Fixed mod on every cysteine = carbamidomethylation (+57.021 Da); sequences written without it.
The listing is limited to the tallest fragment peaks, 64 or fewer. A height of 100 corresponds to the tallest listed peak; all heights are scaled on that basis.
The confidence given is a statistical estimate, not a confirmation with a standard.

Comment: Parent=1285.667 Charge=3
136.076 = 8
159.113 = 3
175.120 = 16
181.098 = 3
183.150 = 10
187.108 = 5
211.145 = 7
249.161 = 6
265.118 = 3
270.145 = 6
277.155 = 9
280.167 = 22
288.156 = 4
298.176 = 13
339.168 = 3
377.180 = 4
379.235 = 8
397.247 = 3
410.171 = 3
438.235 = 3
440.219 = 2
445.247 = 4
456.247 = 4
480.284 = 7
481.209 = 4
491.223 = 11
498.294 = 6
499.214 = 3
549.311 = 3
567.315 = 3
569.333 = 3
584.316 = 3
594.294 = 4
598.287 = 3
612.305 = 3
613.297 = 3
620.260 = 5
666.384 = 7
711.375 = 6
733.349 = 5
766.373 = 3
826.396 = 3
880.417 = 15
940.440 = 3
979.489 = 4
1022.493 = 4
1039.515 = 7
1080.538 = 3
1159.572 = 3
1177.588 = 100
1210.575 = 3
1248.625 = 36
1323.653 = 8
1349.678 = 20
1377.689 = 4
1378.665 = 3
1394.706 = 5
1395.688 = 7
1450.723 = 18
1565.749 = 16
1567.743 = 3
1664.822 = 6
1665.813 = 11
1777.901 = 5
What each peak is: 136.076 imm. Y, 159.113 int SV-28, 175.120 y1, 183.150 int PI-28, 187.108 int SV, 211.145 int PI, 249.161 a2, 265.118 int YT, 270.145 int TAP, 277.155 b2, 280.167 int PIS-18, 288.156 int SVT, 298.176 int PIS, 377.180 y3, 397.247 int PISV, 440.219 b3, 445.247 int PTVF, 491.223 y4, 498.294 int PISVT, 594.294 b5-18, 612.305 b5, 620.260 y5, 711.375 b6, 733.349 y6, 826.396 b7, 880.417 y7, 940.440 b8, 979.489 y8, 1022.493 b9-17, 1039.515 b9, 1080.538 y9, 1159.572 y10-18, 1177.588 y10, 1210.575 b11, 1248.625 y11, 1323.653 b12, 1349.678 y12, 1394.706 b13, 1450.723 y13, 1565.749 y14, 1664.822 y15, 1665.813 y15 13C, 1777.901 y16
ID: IYYTAVDNVGNLAPISVTSVIVDTTAPTVFIENSDR
Confidence: firm, 99%
Mods: none | Elemental formula: C172H272N42O58 | Monoisotopic mass: 3853.9626 Da | Share of listed intensity explained: 84% | Bond coverage: 25 of 35 | Protein match: Cadherin domain-containing protein (HMPREF9195_00103, A0AA87THL0) | Order taken from the database: I1-Y2, T4-A5, G10-N11, P14-V20, S34-D35

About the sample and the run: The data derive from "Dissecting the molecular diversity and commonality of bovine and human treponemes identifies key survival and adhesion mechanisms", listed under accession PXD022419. Sample conditions: material: cell pellet. Digestion protease: trypsin. Analysis was carried out on Q Exactive.